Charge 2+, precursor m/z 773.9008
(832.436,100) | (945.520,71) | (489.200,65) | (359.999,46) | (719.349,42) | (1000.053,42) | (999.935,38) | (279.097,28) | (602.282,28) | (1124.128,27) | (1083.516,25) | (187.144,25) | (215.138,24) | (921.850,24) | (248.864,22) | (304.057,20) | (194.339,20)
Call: (pyro)-QVYDLLINALMDR - fairly confident, 90%
Modifications: cyclisation to pyroglutamate on the N-terminus; Explained intensity: 52%; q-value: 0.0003; Protein: Protein ECM25 (ECM25, P32525); Observed mass: 1545.787 Da; Order not shown by the fragments: Q1-D4, N8-R13
Labelled peaks:
mz,ion
279.097,int. YD
489.200,b4
602.282,b5
719.349,y6
832.436,y7
945.520,y8

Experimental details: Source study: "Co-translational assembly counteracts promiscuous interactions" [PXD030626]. Organism of origin: Saccharomyces cerevisiae. Recorded for this sample: material: affinity pull-down eluate. The digest was prepared with trypsin. The mass spectrometer was Orbitrap Fusion Lumos. Processing: isotope clusters collapsed and converted to charge 1; other peaks left as measured.